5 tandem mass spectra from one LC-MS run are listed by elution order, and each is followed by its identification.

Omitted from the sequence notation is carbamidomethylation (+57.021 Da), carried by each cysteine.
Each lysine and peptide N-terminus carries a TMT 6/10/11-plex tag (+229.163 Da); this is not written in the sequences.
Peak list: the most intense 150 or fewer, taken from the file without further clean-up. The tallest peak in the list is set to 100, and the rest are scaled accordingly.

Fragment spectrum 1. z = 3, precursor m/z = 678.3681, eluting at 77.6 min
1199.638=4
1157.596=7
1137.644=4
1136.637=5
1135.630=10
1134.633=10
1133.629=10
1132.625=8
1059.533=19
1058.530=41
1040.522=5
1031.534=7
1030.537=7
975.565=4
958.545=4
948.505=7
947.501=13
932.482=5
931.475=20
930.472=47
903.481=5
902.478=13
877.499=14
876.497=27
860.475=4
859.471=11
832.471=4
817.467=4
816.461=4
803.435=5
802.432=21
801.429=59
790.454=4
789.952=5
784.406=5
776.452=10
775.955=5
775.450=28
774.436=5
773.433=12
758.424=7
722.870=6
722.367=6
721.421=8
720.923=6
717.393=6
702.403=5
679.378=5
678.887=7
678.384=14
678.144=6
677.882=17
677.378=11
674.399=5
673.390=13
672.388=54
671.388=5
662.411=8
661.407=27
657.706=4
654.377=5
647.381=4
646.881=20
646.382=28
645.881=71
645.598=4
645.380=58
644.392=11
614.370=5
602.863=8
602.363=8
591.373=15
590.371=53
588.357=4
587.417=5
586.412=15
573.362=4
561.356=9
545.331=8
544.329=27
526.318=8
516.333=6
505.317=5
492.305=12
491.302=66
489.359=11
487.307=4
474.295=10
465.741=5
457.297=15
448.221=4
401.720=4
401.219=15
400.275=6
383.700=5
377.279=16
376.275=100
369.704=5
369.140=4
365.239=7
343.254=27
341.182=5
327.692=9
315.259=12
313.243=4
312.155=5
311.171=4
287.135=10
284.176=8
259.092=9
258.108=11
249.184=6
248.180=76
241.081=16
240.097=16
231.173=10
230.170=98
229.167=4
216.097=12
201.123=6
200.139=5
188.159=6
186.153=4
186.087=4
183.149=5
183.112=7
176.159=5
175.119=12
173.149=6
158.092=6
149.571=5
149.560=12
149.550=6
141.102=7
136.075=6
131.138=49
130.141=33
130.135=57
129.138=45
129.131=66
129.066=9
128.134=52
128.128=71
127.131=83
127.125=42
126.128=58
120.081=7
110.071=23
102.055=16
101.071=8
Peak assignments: y1 +K 376.275, y2 +D 491.302, y3 +V 590.371, y4 +A 661.407, y5 +N 775.450, y6 +T 876.497, y7 +V 975.565, b1 +L 343.254, b2 +G 400.275, b3 +G 457.297, b4 +S 544.329, b5 +Q 672.388, b6 +E 801.429, b7 +E 930.472, b8 +Q 1058.530, b9 +V 1157.596, y5-NH3 758.424, y6-NH3 859.471, y7-NH3 958.545, b4-H2O 526.318, b5-H2O 654.377, b6-NH3 784.406, b8-H2O 1040.522, a1 315.259, a4 516.333, a5 644.392, a6 773.433, a7 902.478, a8 1030.537, internal-NA-CO 158.092, internal-VT-H2O 183.112, internal-NA 186.087, internal-VT 201.123, internal-SQ 216.097, internal-QE-H2O 240.097, internal-EE-H2O 241.081, internal-QE 258.108, internal-EE 259.092, internal-TNA 287.135, imm Q 101.071, imm E 102.055, cleaved tag 230.170, reporter 126.128, reporter 127.125, reporter 127.131, reporter 128.128, reporter 128.134, reporter 129.131, reporter 129.138, reporter 130.135, reporter 130.141, reporter 131.138, cleaved tag 13C 231.173, y1 13C 377.279, y2 13C 492.305, b4 13C 545.331, y3 13C 591.373, y4 13C 662.411, b5 13C 673.390, b5 13C2 674.399, a6 13C 774.436, y5 13C 776.452, b6 13C 802.432, b6 13C2 803.435, y6-NH3 13C 860.475, y6 13C 877.499, a7 13C 903.481, b7 13C 931.475, b7 13C2 932.482, a8 13C 1031.534, b8 13C 1059.533
Interpretation: LGGSQEEQVTNAVDK - secure

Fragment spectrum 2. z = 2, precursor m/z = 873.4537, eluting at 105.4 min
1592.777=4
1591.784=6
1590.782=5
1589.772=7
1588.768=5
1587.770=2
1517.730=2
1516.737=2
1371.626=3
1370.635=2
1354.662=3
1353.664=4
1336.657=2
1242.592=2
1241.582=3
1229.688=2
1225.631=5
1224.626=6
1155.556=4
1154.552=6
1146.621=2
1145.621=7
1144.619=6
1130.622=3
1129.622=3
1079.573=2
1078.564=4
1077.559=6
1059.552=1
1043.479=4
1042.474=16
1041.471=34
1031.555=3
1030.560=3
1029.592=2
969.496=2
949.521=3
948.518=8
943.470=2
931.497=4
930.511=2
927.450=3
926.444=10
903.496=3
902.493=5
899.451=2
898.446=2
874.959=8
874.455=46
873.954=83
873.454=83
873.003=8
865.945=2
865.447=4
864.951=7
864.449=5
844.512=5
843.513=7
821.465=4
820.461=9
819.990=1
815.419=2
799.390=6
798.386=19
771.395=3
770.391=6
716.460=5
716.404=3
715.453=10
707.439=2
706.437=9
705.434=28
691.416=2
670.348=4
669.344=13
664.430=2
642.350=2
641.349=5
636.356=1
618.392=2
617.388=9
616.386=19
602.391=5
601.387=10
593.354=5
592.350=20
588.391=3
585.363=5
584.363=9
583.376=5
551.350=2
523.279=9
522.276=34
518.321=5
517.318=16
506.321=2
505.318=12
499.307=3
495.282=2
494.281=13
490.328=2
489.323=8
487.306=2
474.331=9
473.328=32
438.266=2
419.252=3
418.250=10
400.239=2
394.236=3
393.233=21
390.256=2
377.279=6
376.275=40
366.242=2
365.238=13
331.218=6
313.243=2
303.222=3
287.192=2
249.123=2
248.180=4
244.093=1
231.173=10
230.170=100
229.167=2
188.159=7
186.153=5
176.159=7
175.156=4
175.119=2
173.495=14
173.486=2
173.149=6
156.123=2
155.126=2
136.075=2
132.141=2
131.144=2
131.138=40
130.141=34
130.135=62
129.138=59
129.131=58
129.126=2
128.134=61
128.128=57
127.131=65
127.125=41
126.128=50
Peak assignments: y1 +K 376.275, y2 +E 505.318, y3 +S 592.350, y4 +L 705.434, y5 +D 820.461, y6 +Q 948.518, y7 +E 1077.559, y8 +F 1224.626, y9 +E 1353.664, b1 +Y 393.233, b2 +E 522.276, b3 +F 669.344, b4 +E 798.386, b5 +Q 926.444, b6 +D 1041.471, b7 +L 1154.552, b8 +S 1241.582, b9 +E 1370.635, y2-H2O 487.306, y6-H2O 930.511, y6-NH3 931.497, y7-H2O 1059.552, y9-NH3 1336.657, a1 365.238, a2 494.281, a3 641.349, a4 770.391, a5 898.446, precursor-H2O^2 864.449, precursor^2 873.454, internal-QD 244.093, imm Y 136.075, cleaved tag 230.170, reporter 126.128, reporter 127.125, reporter 127.131, reporter 128.128, reporter 128.134, reporter 129.126, reporter 129.131, reporter 129.138, reporter 130.135, reporter 130.141, reporter 131.138, reporter 131.144, reporter 13C 132.141, cleaved tag 13C 231.173, a1 13C 366.242, y1 13C 377.279, b1 13C 394.236, a2 13C 495.282, y2 13C 506.321, b2 13C 523.279, y3 13C 593.354, a3 13C 642.350, b3 13C 670.348, y4 13C 706.437, y4 13C2 707.439, a4 13C 771.395, b4 13C 799.390, y5 13C 821.465, precursor-H2O^2 13C 864.951, precursor-H2O^2 13C2 865.447, precursor-H2O^2 13C3 865.945, precursor^2 13C 873.954, precursor^2 13C2 874.455, precursor^2 13C3 874.959, a5 13C 899.451, b5 13C 927.450, y6 13C 949.521, b6 13C 1042.474, b6 13C2 1043.479, y7 13C 1078.564, y7 13C2 1079.573, b7 13C 1155.556, y8 13C 1225.631, b8 13C 1242.592, y9 13C 1354.662, b9 13C 1371.626
Interpretation: YEFEQDLSEK - secure
Further peaks fit a co-eluting peptide: TSVVVQWDQPK/2 at m/z 873.00, with b2 418.250, y2 473.328, b3 517.318, y3 601.387, b4 616.386, b5 715.453, b6 843.513, y5 902.493, b7 1029.592, y7 1129.622, b8 1144.619

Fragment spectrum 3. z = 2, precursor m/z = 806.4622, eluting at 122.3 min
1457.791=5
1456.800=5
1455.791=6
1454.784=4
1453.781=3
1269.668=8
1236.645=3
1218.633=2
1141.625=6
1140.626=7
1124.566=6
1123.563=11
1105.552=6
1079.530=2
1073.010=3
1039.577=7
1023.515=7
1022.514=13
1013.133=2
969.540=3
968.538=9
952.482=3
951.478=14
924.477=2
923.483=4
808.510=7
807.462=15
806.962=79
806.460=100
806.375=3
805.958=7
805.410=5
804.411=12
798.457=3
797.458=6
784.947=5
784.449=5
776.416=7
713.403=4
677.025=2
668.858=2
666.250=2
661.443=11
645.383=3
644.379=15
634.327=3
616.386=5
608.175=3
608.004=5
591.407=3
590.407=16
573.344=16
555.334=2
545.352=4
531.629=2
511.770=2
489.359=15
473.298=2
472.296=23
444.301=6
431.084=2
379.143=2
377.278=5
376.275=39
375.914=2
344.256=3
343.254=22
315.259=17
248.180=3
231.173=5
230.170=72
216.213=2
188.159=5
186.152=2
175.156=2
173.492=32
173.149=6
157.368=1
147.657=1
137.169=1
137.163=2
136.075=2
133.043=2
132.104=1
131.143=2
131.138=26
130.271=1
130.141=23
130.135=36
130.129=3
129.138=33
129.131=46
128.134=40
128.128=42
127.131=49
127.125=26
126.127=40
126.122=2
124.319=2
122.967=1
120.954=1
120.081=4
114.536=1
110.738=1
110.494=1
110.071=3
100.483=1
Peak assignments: y1 +K 376.275, y2 +I 489.359, y3 +T 590.407, y4 +A 661.443, y5 +F 808.510, y6 +C 968.538, y7 +A 1039.577, y8 +T 1140.626, y9 +E 1269.668, b1 +I 343.254, b2 +E 472.296, b3 +T 573.344, b4 +A 644.379, b5 +C 804.411, b6 +F 951.478, b7 +A 1022.514, b8 +T 1123.563, b9 +I 1236.645, b3-H2O 555.334, b8-H2O 1105.552, b9-H2O 1218.633, a1 315.259, a2 444.301, a3 545.352, a4 616.386, a5 776.416, a6 923.483, precursor-H2O^2 797.458, precursor^2 806.460, internal-ACF 379.143, imm F 120.081, imm C(cam) 133.043, cleaved tag 230.170, reporter 126.122, reporter 126.127, reporter 127.125, reporter 127.131, reporter 128.128, reporter 128.134, reporter 129.131, reporter 129.138, reporter 130.129, reporter 130.135, reporter 130.141, reporter 131.138, reporter 131.143, cleaved tag 13C 231.173, b1 13C 344.256, y1 13C 377.278, b2 13C 473.298, y3 13C 591.407, b4 13C 645.383, b5 13C 805.410, precursor^2 13C 806.962, precursor^2 13C2 807.462, b6 13C 952.482, y6 13C 969.540, b7 13C 1023.515, b8 13C 1124.566, y8 13C 1141.625
Interpretation: IETACFATIK - secure

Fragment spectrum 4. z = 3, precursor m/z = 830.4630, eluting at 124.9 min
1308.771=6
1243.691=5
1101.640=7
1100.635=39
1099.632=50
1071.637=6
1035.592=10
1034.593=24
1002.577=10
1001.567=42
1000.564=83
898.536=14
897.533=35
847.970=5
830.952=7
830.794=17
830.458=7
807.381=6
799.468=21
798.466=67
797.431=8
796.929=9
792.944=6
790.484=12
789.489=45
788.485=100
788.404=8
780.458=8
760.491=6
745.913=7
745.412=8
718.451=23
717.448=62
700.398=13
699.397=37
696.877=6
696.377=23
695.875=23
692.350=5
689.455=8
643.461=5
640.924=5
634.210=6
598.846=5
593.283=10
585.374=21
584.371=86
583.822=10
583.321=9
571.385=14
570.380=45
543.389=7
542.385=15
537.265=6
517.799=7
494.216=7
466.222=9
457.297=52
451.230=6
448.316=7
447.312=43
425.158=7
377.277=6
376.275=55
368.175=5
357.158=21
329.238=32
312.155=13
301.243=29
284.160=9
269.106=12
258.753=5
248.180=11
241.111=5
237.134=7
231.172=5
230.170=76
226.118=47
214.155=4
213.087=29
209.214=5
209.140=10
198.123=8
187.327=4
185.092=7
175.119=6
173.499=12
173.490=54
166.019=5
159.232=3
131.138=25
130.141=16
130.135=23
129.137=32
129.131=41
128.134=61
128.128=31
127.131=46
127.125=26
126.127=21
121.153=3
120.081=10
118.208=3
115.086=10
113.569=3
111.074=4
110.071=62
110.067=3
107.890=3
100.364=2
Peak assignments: y1 +K 376.275, y2 +A 447.312, y3 +H 584.371, y4 +D 699.397, y5 +V 798.466, y6 +V 897.533, y7 +H 1034.593, y7^2 517.799, y8^2 +M 583.321, y10^2 +PQ 695.875, y11^2 +V 745.412, b1 +V 329.238, b2 +Q 457.297, b3 +I 570.380, b4 +F 717.448, b5 +A 788.485, b7 +PD 1000.564, b8 +V 1099.632, b12^2 796.929, y5-H2O 780.458, b12-NH3^2 788.404, a1 301.243, a3 542.385, a4 689.455, a5 760.491, a8 1071.637, precursor^3 830.458, internal-PD-CO 185.092, internal-PQ-CO 198.123, internal-HV-CO 209.140, internal-PD 213.087, internal-PQ 226.118, internal-HV 237.134, internal-MH-CO 241.111, internal-MH 269.106, internal-PDV 312.155, internal-PQM 357.158, internal-MHV 368.175, internal-HVVD 451.230, internal-PQMH 494.216, internal-PDVPQ 537.265, internal-PQMHV 593.283, internal-PQMHVV 692.350, imm H 110.071, imm F 120.081, cleaved tag 230.170, reporter 126.127, reporter 127.125, reporter 127.131, reporter 128.128, reporter 128.134, reporter 129.131, reporter 129.137, reporter 130.135, reporter 130.141, reporter 131.138, imm H 13C 111.074, cleaved tag 13C 231.172, y1 13C 377.277, y2 13C 448.316, a3 13C 543.389, b3 13C 571.385, y8^2 13C 583.822, y3 13C 585.374, y10^2 13C 696.377, y10^2 13C2 696.877, y4 13C 700.398, b4 13C 718.451, y11^2 13C 745.913, b5 13C 789.489, b12^2 13C 797.431, y5 13C 799.468, precursor^3 13C 830.794, y6 13C 898.536, b7 13C 1001.567, b7 13C2 1002.577, y7 13C 1035.592, b8 13C 1100.635, b8 13C2 1101.640
Interpretation: VQIFAPDVPQMHVVDHAK - secure

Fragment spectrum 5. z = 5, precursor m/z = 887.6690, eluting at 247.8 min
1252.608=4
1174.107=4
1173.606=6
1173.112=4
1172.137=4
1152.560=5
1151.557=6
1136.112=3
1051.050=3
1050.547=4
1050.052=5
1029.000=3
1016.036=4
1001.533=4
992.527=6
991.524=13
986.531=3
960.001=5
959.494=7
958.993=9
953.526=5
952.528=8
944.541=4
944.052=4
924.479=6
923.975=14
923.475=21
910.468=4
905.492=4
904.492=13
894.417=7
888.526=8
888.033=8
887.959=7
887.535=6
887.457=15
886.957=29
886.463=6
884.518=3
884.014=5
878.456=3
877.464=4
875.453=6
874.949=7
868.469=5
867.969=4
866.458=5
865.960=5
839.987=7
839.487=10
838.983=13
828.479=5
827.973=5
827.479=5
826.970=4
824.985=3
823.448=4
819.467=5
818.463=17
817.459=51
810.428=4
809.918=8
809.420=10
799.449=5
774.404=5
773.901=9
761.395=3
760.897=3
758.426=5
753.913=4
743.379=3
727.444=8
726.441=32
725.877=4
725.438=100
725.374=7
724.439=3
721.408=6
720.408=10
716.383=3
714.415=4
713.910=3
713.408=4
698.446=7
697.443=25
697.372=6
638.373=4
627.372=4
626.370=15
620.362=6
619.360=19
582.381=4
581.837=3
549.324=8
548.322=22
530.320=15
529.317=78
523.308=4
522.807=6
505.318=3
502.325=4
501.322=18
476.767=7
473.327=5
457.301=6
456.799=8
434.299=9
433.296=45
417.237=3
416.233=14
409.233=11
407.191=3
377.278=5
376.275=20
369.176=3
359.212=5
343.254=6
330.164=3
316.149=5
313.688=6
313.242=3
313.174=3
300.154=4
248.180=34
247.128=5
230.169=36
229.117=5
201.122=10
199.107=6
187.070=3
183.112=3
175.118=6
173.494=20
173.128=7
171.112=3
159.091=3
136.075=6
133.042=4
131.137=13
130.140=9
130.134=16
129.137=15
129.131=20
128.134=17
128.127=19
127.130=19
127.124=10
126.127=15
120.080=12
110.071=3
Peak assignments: y1 +K 376.275, y2 +G 433.296, y3 +D 548.322, y4 +A 619.360, y5 +T 720.408, y6 +P 817.459, y6^2 409.233, y7 +S 904.492, y8 +S 991.524, y9 +C 1151.557, y10 +T 1252.608, b1 +E 359.212, b2 +G 416.233, b3 +I 529.317, b4 +P 626.370, b5 +V 725.438, b12^2 838.983, b14^2 +PL 944.052, b18^2 1136.112, y6-H2O 799.449, a3 501.322, a5 697.443, internal-GI 171.112, internal-LS-CO 173.128, internal-LS-H2O 183.112, internal-DA 187.070, internal-PT 199.107, internal-LS 201.122, internal-ID 229.117, internal-DAI 300.154, internal-SLD 316.149, internal-DLT 330.164, internal-PPPD 407.191, internal-PDTSK 758.426, imm C(cam) 133.042, cleaved tag 230.169, reporter 126.127, reporter 127.124, reporter 127.130, reporter 128.127, reporter 128.134, reporter 129.131, reporter 129.137, reporter 130.134, reporter 130.140, reporter 131.137, y1 13C 377.278, b2 13C 417.237, y2 13C 434.299, a3 13C 502.325, b3 13C 530.320, y3 13C 549.324, y4 13C 620.362, b4 13C 627.372, a5 13C 698.446, y5 13C 721.408, b5 13C 726.441, b5 13C2 727.444, y6 13C 818.463, y6 13C2 819.467, b12^2 13C 839.487, b12^2 13C2 839.987, y7 13C 905.492, y8 13C 992.527, y9 13C 1152.560
Interpretation: EGIPVPPPDTSKPLGPDDAIDALSLDLTCSSPTADGK - secure

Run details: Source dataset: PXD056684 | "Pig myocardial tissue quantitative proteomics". Species: Sus scrofa domesticus. Conditions of this sample: strain: Large White; material: myocardial tissue. Proteolysis was carried out with trypsin. MS/MS on Orbitrap Fusion, fragmentation by HCD.